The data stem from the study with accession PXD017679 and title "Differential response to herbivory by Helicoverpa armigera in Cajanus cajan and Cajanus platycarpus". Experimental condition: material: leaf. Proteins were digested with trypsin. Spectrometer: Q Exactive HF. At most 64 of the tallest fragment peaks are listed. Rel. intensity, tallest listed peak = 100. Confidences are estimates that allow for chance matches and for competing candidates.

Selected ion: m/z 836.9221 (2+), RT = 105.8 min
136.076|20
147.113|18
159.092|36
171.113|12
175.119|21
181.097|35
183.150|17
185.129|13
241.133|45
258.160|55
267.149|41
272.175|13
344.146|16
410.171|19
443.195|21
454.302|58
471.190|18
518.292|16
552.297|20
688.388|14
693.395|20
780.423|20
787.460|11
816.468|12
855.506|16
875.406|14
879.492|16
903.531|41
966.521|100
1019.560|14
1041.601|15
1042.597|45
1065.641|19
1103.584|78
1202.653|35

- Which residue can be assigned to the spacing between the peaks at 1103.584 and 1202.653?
  Gap of 99.069 observed, consistent with residue mass 99.068 for valine (V).

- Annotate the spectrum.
  136.076 (Imm-Y), 175.119 (y1), 443.195 (a4), 471.190 (b4), 518.292 (y4), 552.297 (y9++), 780.423 (y6), 875.406 (b8-H2O), 879.492 (y7), 966.521 (y8), 1103.584 (y9), 1202.653 (y10)

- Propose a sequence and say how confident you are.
  #1 [Gln->pyro-Glu]-QMDLVHSVVYETLR (confidence 99%)

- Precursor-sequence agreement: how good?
  The theoretical m/z is 836.9218, which gives an error of +0.4 ppm.

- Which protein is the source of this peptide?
  Allene oxide synthase, chloroplastic (KK1_034946, A0A151RMB3), residues 333 to 346.

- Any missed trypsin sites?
  No, none.

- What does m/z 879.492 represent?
  Ion y7 is the peak at m/z 879.492: the last 7 residues (VVYETLR), charge 1+.